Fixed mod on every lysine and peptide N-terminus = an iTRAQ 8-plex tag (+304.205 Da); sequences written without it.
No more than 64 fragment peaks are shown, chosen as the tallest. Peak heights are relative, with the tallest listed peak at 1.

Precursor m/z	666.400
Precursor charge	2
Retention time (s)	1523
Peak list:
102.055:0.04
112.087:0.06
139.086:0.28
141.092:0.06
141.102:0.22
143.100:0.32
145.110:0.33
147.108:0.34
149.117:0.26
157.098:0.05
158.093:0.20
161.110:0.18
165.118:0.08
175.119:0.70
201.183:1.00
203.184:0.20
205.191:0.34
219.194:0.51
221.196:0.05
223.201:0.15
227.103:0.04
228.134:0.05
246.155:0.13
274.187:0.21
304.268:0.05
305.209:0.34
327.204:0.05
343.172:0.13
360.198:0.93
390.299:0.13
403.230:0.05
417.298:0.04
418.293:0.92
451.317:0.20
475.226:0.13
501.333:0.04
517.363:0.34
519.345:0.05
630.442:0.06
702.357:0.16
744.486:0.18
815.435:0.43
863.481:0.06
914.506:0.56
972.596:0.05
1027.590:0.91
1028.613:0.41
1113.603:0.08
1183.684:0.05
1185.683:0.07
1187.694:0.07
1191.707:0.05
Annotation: {"175.119": "y1", "246.155": "y2", "360.198": "y3", "475.226": "y4", "702.357": "y6", "815.435": "y7", "914.506": "y8", "418.293": "b1", "517.363": "b2", "630.442": "b3", "744.486": "b4", "972.596": "b6", "158.093": "y1-NH3", "343.172": "y3-NH3", "390.299": "a1", "228.134": "internal LN", "327.204": "internal VLN", "112.087": "imm R-NH3", "305.209": "tag ion"}
Candidates, best first:
#1 LVLNIDNAR: 99%
Modifications: only the fixed ones; Molecular formula: C51[13C]7H102N17[15N]O17; Monoisotopic mass: 1330.7876 Da; Backbone bonds with an ion: 8 of 8; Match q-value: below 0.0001; Measured neutral mass: 1330.785 Da; Residues whose order the peaks leave open: none

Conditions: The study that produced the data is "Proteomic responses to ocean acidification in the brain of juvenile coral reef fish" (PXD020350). The biological material was derived from Acanthochromis polyacanthus. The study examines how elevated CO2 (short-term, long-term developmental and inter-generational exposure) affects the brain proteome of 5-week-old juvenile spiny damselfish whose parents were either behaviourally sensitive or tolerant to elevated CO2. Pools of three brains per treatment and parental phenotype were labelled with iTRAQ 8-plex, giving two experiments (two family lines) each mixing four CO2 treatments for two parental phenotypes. Sample details: material: whole brain; time: juvenile, 5 weeks old; extract: protein, tryptic peptides, SCX fractionated; mixed channels: control and elevated CO2 (short-term, long-term, inter-generational) for sensitive and tolerant parental phenotypes. Digestion enzyme: trypsin. The experiment used Q Exactive HF as its mass spectrometer.